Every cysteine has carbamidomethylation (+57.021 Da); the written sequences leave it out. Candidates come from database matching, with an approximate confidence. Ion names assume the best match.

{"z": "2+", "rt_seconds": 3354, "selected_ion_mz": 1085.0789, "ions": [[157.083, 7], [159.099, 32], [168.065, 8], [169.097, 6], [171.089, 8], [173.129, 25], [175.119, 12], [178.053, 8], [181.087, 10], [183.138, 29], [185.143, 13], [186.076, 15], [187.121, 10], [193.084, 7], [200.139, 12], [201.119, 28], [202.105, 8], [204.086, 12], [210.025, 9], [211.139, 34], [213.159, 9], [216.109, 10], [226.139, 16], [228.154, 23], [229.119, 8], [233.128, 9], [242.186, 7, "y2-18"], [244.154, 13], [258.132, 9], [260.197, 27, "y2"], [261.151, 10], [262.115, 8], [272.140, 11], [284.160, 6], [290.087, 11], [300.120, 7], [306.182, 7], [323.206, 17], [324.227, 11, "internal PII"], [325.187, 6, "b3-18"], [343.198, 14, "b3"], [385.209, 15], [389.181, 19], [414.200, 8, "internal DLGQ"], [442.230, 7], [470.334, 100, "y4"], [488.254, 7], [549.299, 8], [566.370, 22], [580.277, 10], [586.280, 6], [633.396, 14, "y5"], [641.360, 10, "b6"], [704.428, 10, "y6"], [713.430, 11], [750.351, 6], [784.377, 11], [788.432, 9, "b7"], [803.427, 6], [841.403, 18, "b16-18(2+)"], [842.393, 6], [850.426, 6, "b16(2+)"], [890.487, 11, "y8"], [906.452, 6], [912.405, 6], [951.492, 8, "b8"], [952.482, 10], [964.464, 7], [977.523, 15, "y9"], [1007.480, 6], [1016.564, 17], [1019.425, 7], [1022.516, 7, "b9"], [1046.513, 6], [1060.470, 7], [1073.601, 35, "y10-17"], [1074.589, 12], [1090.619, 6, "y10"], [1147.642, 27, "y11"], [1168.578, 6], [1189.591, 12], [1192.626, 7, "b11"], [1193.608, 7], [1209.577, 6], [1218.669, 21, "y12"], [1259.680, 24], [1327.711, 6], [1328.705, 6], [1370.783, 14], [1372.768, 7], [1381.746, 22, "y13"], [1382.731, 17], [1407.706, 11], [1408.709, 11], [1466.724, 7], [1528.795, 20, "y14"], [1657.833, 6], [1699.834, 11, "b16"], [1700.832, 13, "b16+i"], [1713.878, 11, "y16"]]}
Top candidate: VKDLGQFYAGLSGEAYPIIK [very strong, 99%]
PTMs: none
Monoisotopic mass: 2168.1518 Da
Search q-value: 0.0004
Protein match: EPM2A-interacting protein 1 (Epm2aip1, Q8VEH5)
Order taken from the database: V1-D3, G5-Q6, G13-E14, P17-I18, I19-K20

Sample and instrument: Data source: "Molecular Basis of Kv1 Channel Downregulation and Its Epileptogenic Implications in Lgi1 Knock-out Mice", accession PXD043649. Species of origin: Mus musculus. The sample: extract: anti-Kv1.2 immunoprecipitate (CHAPS-solubilised). The protein sample was treated with trypsin for digestion. MS/MS acquired on Q Exactive.